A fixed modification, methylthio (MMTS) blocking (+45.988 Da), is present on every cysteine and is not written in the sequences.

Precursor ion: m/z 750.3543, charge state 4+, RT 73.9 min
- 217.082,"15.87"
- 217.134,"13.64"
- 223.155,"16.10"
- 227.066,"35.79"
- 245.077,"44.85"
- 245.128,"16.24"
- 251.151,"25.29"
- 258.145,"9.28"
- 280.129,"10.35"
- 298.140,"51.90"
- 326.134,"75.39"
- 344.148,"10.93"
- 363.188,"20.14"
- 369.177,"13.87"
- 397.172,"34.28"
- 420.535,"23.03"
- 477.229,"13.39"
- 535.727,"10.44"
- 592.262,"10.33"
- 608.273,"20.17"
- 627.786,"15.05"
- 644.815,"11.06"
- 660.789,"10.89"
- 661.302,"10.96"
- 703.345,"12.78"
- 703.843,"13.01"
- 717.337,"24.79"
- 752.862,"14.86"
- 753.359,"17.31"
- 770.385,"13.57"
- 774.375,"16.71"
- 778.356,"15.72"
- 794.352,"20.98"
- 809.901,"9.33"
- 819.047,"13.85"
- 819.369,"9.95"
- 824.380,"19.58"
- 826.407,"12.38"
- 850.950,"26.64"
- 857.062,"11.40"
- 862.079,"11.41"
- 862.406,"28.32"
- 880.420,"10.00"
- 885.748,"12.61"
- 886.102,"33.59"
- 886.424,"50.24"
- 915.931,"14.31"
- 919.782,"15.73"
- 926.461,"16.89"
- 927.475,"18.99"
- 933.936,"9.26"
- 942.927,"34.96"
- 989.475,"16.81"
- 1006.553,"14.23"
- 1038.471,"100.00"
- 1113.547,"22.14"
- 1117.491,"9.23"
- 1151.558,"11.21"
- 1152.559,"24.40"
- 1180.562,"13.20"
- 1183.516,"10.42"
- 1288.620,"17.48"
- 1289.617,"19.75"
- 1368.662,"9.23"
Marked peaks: [(217.082, "a2"), (227.066, "b2-H2O"), (245.077, "b2"), (258.145, "y2-H2O"), (326.134, "b3-H2O"), (344.148, "b3"), (363.188, "y3"), (397.172, "b4-H2O"), (477.229, "y4"), (608.273, "y5"), (644.815, "y10(2+)"), (794.352, "y6"), (824.380, "y19(3+)"), (862.079, "y20(3+)"), (862.406, "y20(3+) isotope"), (885.748, "y21(3+)"), (915.931, "b15-NH3(2+)"), (1038.471, "y8"), (1151.558, "y9"), (1288.620, "y10"), (1289.617, "y10 isotope"), (1368.662, "y22-H2O(2+)")]
Likeliest peptide: EDVALNENHFYQHIHLPFWMNSEK (strong, 90%)
Modifications: none
Chemical formula: C137H192N36O39S
Backbone bonds with an ion: 11 of 23
Protein: Allergen Cr-PI (LOC103514781, A0A1S4EI64)
Species: Diaphorina citri
Neutral mass: 2997.388 Da
Order taken from the database: E1-D2, N6-I14, P17-F18, S22-K24

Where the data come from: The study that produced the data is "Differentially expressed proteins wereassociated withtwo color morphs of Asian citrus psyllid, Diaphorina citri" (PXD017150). Taxon: Diaphorina citri. The study compares protein profiles of blue and non-blue (gray and yellow) color morphs of the Asian citrus psyllid, which differ in flight capacity and in how efficiently they transmit the Huanglongbing-associated bacterium. It also asks how infection with that bacterium changes the abundance of immunity-related proteins in each morph. The protease here was trypsin. Data were collected on Q Exactive.